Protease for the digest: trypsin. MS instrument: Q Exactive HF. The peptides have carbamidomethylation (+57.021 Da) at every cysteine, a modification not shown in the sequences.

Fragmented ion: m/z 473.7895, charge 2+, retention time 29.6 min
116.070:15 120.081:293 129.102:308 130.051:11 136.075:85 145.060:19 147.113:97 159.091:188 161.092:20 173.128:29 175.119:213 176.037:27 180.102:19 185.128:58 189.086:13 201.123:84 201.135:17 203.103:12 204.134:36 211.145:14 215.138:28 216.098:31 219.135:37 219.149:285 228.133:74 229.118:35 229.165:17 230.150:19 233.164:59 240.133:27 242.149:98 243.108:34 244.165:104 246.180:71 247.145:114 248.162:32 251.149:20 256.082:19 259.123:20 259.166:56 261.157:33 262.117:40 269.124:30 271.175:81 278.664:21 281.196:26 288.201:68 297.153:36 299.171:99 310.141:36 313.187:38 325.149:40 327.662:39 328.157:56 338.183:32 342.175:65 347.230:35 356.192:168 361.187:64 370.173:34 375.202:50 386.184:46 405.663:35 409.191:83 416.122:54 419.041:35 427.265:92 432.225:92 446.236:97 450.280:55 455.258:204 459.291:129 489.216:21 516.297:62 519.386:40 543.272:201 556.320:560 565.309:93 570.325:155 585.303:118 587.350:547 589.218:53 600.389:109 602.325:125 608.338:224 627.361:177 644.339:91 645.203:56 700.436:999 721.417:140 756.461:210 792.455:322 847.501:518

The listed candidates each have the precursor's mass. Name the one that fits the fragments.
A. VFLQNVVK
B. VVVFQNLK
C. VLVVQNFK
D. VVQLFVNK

A, namely VFLQNVVK.

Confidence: 0.99
Marked peaks: F immonium = 120.081 | y1-H2O = 129.102 | y1 = 147.113 | a2 = 219.149 | y4++ = 230.150 | y2 = 246.180 | b2 = 247.145 | internal NVV = 313.187 | internal QNV = 342.175 | internal LQN = 356.192 | internal LQNV = 455.258 | y4 = 459.291 | y5-NH3 = 570.325 | b5-NH3 = 585.303 | y5 = 587.350 | b5 = 602.325 | y6 = 700.436 | y7 = 847.501